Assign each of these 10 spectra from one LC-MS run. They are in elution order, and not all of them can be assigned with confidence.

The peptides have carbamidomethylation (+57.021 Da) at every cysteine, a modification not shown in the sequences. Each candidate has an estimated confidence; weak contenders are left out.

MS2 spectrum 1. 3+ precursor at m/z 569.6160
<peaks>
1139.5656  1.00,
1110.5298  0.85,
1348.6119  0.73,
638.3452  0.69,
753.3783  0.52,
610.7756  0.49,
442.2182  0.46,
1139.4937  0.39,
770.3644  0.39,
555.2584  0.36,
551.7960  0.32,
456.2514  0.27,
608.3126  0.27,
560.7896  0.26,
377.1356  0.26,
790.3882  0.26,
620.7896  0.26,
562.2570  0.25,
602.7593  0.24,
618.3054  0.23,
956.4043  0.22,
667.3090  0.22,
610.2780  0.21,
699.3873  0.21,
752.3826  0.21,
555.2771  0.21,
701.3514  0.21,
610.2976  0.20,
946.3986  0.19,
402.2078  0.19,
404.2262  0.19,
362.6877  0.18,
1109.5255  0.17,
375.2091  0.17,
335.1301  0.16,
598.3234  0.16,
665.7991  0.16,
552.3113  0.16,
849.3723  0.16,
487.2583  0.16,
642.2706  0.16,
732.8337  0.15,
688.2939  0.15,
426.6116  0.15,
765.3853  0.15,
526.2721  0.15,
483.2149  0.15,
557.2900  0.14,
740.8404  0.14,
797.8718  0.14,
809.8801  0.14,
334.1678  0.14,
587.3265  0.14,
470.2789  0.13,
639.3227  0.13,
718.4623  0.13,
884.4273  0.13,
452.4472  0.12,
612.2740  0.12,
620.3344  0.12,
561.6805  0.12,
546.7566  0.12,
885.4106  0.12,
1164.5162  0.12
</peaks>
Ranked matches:
* LIDQQPEMNPHQTR | probable, 90%
Explained intensity: 26%
Fragment annotation: 1348.6119 is y_11-NH3; 638.3452 is y_5; 610.7756 is y_10-NH3^2; 442.2182 is y_7^2; 555.2584 is y_9^2; 610.2780 is y_10-H2O^2; 752.3826 is y_6; 404.2262 is y_3; 1109.5255 is y_9; 598.3234 is b_5; 740.8404 is y_12^2; 620.3344 is y_5-H2O; 546.7566 is y_9-NH3^2

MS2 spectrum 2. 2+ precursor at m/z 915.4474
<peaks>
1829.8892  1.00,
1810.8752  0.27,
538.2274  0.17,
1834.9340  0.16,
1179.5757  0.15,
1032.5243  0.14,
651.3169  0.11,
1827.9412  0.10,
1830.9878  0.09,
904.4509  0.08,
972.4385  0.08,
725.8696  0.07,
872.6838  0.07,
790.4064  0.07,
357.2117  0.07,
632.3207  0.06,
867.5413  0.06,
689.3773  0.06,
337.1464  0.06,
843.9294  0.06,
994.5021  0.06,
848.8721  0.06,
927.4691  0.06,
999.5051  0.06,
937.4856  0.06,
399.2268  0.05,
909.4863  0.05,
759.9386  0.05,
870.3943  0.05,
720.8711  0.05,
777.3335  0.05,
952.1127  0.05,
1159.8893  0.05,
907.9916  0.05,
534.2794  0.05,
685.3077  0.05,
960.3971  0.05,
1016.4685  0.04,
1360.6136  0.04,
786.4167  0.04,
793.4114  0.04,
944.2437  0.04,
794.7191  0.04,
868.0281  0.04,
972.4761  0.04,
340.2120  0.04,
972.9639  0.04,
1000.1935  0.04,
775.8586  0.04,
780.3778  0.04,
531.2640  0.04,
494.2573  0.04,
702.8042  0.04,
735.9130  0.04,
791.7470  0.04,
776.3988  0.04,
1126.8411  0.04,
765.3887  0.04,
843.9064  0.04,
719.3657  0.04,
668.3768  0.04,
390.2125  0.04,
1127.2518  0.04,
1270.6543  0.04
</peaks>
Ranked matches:
* FMTTGIFQNTGELTNR | confident, 99%
Explained intensity: 39%
Fragment annotation: 1829.8892 is precursor; 538.2274 is b_5; 1179.5757 is y_10; 1032.5243 is y_9; 651.3169 is b_6; 904.4509 is y_8; 725.8696 is y_13^2; 790.4064 is y_7; 780.3778 is b_7-H2O; 776.3988 is y_14^2; 390.2125 is y_3

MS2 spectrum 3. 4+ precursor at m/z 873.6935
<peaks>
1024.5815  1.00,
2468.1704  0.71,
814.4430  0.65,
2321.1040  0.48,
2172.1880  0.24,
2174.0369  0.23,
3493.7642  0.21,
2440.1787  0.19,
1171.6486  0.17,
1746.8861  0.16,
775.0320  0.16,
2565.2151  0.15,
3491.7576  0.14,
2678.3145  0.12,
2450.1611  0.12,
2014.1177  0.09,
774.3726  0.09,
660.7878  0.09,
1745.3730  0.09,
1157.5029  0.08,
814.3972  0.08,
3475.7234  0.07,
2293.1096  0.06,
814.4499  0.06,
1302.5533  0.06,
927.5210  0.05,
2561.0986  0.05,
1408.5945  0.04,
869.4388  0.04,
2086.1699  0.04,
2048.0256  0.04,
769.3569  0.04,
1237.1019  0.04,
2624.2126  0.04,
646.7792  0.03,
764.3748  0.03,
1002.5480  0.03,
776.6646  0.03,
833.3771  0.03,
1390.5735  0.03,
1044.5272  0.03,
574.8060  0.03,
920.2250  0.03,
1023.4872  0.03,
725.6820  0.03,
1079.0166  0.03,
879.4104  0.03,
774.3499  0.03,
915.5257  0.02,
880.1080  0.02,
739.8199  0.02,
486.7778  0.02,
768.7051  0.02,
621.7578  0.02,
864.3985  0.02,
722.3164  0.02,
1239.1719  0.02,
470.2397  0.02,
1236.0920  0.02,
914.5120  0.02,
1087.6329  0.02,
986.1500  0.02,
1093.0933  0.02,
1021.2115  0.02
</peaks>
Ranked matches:
* SIHENSFNNNYSATQKPLQFFPIPTNLQNK | probable, 90%
Explained intensity: 74%
Fragment annotation: 1024.5815 is y_9; 2468.1704 is b_21; 814.4430 is y_7; 2321.1040 is b_20; 2172.1880 is y_19; 2174.0369 is b_19; 2440.1787 is a_21; 1171.6486 is y_10; 2565.2151 is b_22; 3491.7576 is precursor; 2678.3145 is b_23; 2450.1611 is b_21-H2O; 2014.1177 is y_17; 774.3726 is b_20^3; 660.7878 is b_11^2; 1157.5029 is b_10; 2293.1096 is a_20; 1302.5533 is b_11-H2O; 927.5210 is y_8; 869.4388 is precursor-NH3^4; 1390.5735 is b_12-NH3; 1023.4872 is b_18^2; 1079.0166 is b_19-NH3^2; 739.8199 is b_13^2; 470.2397 is int(NLQN)

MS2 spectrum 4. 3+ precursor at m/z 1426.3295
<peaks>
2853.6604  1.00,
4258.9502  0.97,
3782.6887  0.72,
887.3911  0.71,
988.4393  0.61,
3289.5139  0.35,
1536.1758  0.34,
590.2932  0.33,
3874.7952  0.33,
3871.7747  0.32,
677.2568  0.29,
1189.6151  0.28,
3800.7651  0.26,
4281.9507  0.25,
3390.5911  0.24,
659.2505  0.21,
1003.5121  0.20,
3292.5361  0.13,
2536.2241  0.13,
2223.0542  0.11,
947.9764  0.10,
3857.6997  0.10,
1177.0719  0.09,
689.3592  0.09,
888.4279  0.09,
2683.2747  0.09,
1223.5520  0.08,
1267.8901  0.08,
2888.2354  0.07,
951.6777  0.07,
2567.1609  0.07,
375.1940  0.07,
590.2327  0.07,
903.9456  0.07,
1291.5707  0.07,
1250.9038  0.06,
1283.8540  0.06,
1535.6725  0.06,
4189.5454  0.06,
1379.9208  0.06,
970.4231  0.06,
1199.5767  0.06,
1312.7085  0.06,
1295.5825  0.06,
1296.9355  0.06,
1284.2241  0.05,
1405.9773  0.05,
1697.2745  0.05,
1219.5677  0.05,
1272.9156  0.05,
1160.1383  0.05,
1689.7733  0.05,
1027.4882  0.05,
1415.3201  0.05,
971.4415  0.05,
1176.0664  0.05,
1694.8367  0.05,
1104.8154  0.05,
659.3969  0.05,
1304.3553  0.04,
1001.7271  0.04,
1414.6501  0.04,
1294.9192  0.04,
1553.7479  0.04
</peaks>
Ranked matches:
* NMEQSSPITPSMYQFGQQQSNSICGSTVSVNSLVNTNNK | probable, 90%
Explained intensity: 38%
Fragment annotation: 887.3911 is b_8; 988.4393 is b_9; 3289.5139 is y_30; 590.2932 is y_5; 677.2568 is b_6; 1189.6151 is y_11; 3390.5911 is y_31; 659.2505 is b_6-H2O; 1003.5121 is y_9; 2536.2241 is y_24; 2223.0542 is y_21; 689.3592 is y_6; 2683.2747 is y_25; 2888.2354 is b_26; 375.1940 is y_3; 590.2327 is b_5; 903.9456 is y_17^2; 970.4231 is b_9-H2O; 1176.0664 is y_22^2

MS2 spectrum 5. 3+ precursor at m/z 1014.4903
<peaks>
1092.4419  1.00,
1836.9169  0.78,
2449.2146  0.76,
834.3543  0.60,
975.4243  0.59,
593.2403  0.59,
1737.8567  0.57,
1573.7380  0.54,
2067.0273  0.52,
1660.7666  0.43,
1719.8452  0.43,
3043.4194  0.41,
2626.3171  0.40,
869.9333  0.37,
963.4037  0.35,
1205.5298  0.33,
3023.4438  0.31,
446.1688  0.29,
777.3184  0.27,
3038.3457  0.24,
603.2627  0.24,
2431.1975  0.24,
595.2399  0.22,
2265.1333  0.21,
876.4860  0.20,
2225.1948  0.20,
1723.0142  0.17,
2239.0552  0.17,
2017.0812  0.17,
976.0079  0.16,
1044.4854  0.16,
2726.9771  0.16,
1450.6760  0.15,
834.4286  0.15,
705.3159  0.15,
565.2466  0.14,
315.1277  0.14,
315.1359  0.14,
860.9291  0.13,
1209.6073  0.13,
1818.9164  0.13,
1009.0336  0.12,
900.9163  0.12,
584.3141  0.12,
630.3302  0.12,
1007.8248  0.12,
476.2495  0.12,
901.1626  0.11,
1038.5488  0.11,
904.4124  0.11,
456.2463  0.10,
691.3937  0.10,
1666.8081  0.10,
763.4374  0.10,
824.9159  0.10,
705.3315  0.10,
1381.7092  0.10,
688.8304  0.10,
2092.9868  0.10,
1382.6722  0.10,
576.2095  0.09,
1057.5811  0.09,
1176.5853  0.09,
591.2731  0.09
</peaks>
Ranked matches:
* NAEMFPSPTPPLVSPTAVIEEENDDSVR | confident, 99%
Explained intensity: 62%
Fragment annotation: 1092.4419 is y_9; 1836.9169 is b_18; 2449.2146 is y_23; 834.3543 is y_7; 975.4243 is b_9; 593.2403 is b_5; 1737.8567 is b_17; 1573.7380 is y_14; 2067.0273 is y_19; 1660.7666 is y_15; 1719.8452 is b_17-H2O; 963.4037 is y_8; 1205.5298 is y_10; 446.1688 is b_4; 777.3184 is b_7; 603.2627 is y_10^2; 2431.1975 is y_23-H2O; 2265.1333 is y_21; 705.3159 is y_6; 565.2466 is a_5; 315.1277 is b_3; 1818.9164 is b_18-H2O; 476.2495 is y_4; 1666.8081 is b_16; 576.2095 is b_5-NH3; 1176.5853 is y_22^2; 591.2731 is y_5

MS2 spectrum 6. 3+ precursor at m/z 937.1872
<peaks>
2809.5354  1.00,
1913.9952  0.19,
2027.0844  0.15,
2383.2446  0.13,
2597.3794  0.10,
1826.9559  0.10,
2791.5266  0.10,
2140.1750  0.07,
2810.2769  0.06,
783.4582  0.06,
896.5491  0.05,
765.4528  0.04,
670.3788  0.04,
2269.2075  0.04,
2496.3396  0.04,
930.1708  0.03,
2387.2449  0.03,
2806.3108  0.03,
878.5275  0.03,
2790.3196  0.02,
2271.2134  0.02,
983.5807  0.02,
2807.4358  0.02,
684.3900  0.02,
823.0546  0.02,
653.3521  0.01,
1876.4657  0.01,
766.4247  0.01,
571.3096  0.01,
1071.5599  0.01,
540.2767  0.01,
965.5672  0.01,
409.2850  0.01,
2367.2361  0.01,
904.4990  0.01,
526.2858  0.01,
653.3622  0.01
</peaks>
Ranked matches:
* VLTINELISPNLDTESNSLLATPARK | probable, 90%
Explained intensity: 82%
Fragment annotation: 2809.5354 is precursor; 1913.9952 is y_18; 2027.0844 is y_19; 2383.2446 is y_22; 2597.3794 is y_24; 1826.9559 is y_17; 2140.1750 is y_20; 783.4582 is b_7; 896.5491 is b_8; 765.4528 is b_7-H2O; 670.3788 is b_6; 2269.2075 is y_21; 2496.3396 is y_23; 878.5275 is b_8-H2O; 983.5807 is b_9; 653.3521 is b_6-NH3; 965.5672 is b_9-H2O; 409.2850 is b_4-H2O

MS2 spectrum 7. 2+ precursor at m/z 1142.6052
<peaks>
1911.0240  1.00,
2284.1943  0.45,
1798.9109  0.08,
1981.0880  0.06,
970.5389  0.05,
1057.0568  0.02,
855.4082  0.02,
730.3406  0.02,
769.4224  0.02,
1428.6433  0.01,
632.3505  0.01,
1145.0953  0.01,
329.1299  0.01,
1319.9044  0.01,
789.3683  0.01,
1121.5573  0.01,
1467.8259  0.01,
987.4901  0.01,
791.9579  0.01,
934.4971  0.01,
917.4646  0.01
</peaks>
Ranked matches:
* TAMPSLESPSSLLPIQMSPLGK | possible, 60%
Fragment annotation: 2284.1943 is precursor; 1981.0880 is y_19; 970.5389 is y_9; 730.3406 is b_7; 769.4224 is y_15-NH3^2; 632.3505 is y_6; 1467.8259 is y_14

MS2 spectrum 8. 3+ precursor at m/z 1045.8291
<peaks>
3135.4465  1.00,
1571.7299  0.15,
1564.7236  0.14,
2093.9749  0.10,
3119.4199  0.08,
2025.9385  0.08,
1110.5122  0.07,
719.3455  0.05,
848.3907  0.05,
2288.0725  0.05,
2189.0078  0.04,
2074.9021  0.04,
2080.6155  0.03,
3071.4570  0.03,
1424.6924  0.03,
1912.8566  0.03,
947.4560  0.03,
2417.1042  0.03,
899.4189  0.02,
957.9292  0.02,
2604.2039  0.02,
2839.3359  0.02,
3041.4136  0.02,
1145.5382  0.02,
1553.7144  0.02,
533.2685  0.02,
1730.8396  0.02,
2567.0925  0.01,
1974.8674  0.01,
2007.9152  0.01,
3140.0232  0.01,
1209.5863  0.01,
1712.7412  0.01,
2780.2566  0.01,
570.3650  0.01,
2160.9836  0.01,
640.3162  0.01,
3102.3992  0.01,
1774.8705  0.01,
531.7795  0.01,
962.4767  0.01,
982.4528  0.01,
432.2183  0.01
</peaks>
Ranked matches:
* KQVTLTCMVTDFM[Oxidation]PEDIYVEWTNNGK | confident, 99%
Explained intensity: 79%
Fragment annotation: 3135.4465 is precursor; 1571.7299 is b_13; 1564.7236 is y_13; 2025.9385 is b_17; 1110.5122 is y_9; 719.3455 is y_6; 848.3907 is y_7; 2288.0725 is b_19; 2189.0078 is b_18; 2074.9021 is y_17; 1424.6924 is b_12; 1912.8566 is b_16; 947.4560 is y_8; 2417.1042 is b_20; 899.4189 is b_15^2; 1553.7144 is b_13-H2O; 533.2685 is y_5; 2007.9152 is b_17-H2O; 2780.2566 is y_23; 570.3650 is b_5; 962.4767 is b_8; 432.2183 is y_4

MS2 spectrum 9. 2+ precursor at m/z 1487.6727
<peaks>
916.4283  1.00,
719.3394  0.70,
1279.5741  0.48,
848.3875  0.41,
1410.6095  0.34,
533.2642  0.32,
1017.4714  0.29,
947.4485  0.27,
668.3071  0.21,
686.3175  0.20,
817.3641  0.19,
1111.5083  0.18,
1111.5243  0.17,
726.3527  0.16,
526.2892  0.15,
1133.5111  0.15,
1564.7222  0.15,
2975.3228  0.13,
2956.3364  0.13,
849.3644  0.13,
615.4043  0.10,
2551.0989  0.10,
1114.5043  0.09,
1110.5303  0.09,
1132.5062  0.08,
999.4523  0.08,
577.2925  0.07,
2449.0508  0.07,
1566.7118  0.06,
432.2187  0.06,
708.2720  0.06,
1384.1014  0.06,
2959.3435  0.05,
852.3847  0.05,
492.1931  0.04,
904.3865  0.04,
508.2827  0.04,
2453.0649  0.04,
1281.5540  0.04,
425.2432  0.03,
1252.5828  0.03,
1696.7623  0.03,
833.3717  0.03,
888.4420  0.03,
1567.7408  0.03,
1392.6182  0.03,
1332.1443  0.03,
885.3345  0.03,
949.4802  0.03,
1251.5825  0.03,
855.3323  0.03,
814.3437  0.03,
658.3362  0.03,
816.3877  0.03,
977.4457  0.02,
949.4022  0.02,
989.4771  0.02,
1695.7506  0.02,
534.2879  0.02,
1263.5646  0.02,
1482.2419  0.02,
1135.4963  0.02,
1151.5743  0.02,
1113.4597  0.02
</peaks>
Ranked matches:
* [Gln->pyro-Glu]-QVTLTCMVTDFMPEDIYVEWTNNGK | confident, 99%
Explained intensity: 72%
Fragment annotation: 916.4283 is b_8; 719.3394 is y_6; 1279.5741 is b_11; 848.3875 is y_7; 1410.6095 is b_12; 533.2642 is y_5; 1017.4714 is b_9; 947.4485 is y_8; 668.3071 is b_6-H2O; 686.3175 is b_6; 817.3641 is b_7; 526.2892 is b_5; 1564.7222 is y_13; 1114.5043 is b_10-H2O; 1110.5303 is y_9; 1132.5062 is b_10; 999.4523 is b_9-H2O; 2449.0508 is y_20; 432.2187 is y_4; 492.1931 is int(TCMV); 508.2827 is b_5-H2O; 425.2432 is b_4; 1252.5828 is a_11 isotope; 1696.7623 is y_14 isotope; 1392.6182 is b_12-H2O; 1251.5825 is a_11; 989.4771 is a_9; 1695.7506 is y_14

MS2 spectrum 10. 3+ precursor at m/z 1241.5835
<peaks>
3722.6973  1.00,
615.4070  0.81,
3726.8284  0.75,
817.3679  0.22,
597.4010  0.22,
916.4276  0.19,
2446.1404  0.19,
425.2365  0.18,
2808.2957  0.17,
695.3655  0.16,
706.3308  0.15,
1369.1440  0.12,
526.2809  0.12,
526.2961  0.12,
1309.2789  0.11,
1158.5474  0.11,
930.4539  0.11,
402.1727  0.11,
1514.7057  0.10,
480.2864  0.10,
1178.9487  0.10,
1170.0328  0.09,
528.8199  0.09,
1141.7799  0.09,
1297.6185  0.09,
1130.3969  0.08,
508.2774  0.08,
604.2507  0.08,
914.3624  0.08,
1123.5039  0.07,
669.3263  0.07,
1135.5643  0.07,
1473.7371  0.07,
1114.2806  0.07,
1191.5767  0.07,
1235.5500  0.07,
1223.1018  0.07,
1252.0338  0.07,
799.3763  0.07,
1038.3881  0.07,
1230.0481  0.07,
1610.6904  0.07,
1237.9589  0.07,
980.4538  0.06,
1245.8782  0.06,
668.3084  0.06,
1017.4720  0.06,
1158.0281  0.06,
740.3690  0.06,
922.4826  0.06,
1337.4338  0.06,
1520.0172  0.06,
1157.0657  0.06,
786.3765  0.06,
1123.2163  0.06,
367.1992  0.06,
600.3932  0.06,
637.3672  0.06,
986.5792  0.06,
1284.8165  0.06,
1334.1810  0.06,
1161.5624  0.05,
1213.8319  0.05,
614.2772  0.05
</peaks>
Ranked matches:
* [Gln->pyro-Glu]-QVTLTCMVTDFMPEDIYVEWTNNGKTELNYK | possible, 60%
Fragment annotation: 3722.6973 is precursor; 817.3679 is b_7; 916.4276 is b_8; 425.2365 is b_4; 526.2809 is b_5; 508.2774 is b_5-H2O; 1235.5500 is precursor-H2O^3; 668.3084 is b_6-H2O; 1017.4720 is b_9; 1157.0657 is y_19^2

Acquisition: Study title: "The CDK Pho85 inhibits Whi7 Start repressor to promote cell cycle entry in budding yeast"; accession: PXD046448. Species of origin: Saccharomyces cerevisiae. Phosphoproteomics of budding yeast comparing wild-type and pho85 deletion cells expressing GAL1-driven WHI7-HA induced with beta-estradiol. Whi7 was immunoprecipitated and phosphopeptides were enriched to find Pho85-dependent phosphorylation. Sample conditions: genotype: wild type. Cleavage enzyme: trypsin.